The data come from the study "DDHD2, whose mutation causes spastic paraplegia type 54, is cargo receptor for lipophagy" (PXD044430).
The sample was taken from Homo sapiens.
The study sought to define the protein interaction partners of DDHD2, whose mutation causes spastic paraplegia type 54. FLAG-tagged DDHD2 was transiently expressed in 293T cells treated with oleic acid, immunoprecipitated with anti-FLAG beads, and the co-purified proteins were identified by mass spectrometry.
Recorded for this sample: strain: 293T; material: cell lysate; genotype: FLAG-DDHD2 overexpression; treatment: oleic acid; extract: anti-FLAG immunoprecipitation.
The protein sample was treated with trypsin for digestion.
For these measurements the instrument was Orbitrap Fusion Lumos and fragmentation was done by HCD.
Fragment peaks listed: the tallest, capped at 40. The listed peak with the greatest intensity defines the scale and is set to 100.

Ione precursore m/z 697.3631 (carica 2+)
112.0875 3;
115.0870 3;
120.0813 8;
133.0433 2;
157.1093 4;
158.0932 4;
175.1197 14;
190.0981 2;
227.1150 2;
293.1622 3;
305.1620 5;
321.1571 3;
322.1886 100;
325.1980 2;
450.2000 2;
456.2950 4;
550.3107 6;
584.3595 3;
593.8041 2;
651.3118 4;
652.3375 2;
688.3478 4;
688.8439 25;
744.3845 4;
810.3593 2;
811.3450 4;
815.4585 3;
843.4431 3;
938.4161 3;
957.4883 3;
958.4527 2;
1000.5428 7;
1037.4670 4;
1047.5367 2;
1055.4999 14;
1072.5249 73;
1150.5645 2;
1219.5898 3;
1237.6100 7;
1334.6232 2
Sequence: RSIVQC(cam)VNDFR
Probability: 0.90
Chemical formula: C58H96N20O18S; Monoisotopic mass: 1392.6932 Da; Error: +13.2 ppm; Intensity explained: 85%; Backbone bonds with an ion: 9 of 10; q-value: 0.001; Protein's organism: Homo sapiens; Observed mass: 1392.712 Da
Peak annotations: y1 175.1197, y2 322.1886, y6 810.3593, y7 938.4161, y9 1150.5645, y10 1237.6100, b4 456.2950, b5 584.3595, b6 744.3845, b7 843.4431, b8 957.4883, b9 1072.5249, b10 1219.5898, y1-H2O 157.1093, y1-NH3 158.0932, y2-NH3 305.1620, b2-NH3 227.1150, b9-NH3 1055.4999, a7 815.4585, parent-H2O²⁺ 688.3478, parent-NH3²⁺ 688.8439, imm(R-NH3) 112.0875, imm(F) 120.0813, imm(C(cam)) 133.0433